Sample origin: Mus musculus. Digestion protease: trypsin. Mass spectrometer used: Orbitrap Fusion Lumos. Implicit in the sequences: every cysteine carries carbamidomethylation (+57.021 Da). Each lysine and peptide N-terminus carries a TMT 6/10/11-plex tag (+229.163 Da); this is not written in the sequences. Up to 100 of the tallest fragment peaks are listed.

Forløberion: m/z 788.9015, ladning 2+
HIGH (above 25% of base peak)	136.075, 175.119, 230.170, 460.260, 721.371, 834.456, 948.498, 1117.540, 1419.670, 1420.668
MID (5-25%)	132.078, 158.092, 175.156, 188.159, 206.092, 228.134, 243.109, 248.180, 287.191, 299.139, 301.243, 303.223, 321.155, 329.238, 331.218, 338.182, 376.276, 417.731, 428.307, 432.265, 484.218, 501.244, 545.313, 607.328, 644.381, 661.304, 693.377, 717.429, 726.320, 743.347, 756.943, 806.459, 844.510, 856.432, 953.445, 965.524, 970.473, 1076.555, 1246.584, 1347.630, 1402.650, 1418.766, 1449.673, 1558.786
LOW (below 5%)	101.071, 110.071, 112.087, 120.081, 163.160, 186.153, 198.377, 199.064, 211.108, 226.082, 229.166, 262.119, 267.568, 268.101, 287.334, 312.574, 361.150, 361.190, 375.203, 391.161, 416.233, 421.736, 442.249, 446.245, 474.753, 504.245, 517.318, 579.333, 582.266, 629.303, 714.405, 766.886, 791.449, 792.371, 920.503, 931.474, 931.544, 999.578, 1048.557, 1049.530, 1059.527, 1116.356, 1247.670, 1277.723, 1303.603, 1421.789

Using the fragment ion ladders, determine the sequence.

Charge 2+ and m/z 788.9015 put the neutral mass of the precursor at 1575.788 Da.

Start at 19.018 (water plus a proton) and follow the y series from the C-terminus:
y1 175.119: +156.101 = R
y2 338.182: +163.063 = Y
y3 501.244: +163.062 = Y
y4 629.303: +128.059 = Q
y5 743.347: +114.044 = N
y6 856.432: +113.085 = L/I
y7 970.473: +114.041 = N
y8 1117.540: +147.067 = F
y9 1246.584: +129.044 = E
Spacing between the final y ion and MH+: 330.21 = T with the terminal +229.16

b series, reading in from the N-terminus, initial value a proton (1.007):
b1 331.218: +330.211 = T with the terminal +229.16
b2 460.260: +129.042 = E
b3 607.328: +147.068 = F
b4 721.371: +114.043 = N
b5 834.456: +113.085 = L/I
b6 948.498: +114.042 = N
b7 1076.555: +128.057 = Q
From the final b ion to the full peptide (MH+, water subtracted): 482.23 = a stretch of undetermined residues

The matched peptide is TEFNLNQYYR, calculated mass 1575.788 Da. The ladders do not distinguish L from I.

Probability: 99%
Marked peaks:
Imm-Q	101.071
Imm-R-NH3	112.087
Imm-F	120.081
Imm-Y	136.075
y1-NH3	158.092
y1	175.119
int NL	228.134
tag ion	230.170
int NQ	243.109
int FN	262.119
a1	303.223
y2-NH3	321.155
b1	331.218
y2	338.182
int FNL	375.203
int EFN	391.161
a2	432.265
b2-H2O	442.249
b2	460.260
y3-NH3	484.218
y3	501.244
int EFNL	504.245
a3	579.333
b3	607.328
y4	629.303
a4	693.377
b4	721.371
y5-NH3	726.320
y5	743.347
a5	806.459
b5	834.456
y6	856.432
a6	920.503
b6-NH3	931.474
b6	948.498
y7-NH3	953.445
y7	970.473
a7	1048.557
b7-NH3	1059.527
b7	1076.555
y8	1117.540
y9	1246.584